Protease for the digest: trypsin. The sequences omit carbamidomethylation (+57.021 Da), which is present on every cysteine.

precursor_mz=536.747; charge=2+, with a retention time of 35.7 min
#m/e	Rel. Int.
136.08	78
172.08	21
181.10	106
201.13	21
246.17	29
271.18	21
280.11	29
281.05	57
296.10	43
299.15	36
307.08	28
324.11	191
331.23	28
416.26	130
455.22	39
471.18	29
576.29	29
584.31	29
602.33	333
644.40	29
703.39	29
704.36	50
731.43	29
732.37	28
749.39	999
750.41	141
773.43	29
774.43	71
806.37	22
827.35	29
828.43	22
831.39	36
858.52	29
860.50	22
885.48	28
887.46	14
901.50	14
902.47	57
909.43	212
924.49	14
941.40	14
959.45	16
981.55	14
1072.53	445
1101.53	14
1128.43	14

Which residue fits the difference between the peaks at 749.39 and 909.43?
The gap is 160.04, which matches cysteine (C) with carbamidomethylation, residue mass 160.03.

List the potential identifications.
YCFGEGLAR (almost certain)

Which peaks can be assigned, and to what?
Imm-Y = 136.08; a2+ = 296.10; b2+ = 324.11; y4+ = 416.26; y8++ = 455.22; b3+ = 471.18; y6-H2O+ = 584.31; y6+ = 602.33; y7-NH3+ = 732.37; y7+ = 749.39; b7+ = 827.35; y8+ = 909.43

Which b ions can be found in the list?
b2, b3 and b7.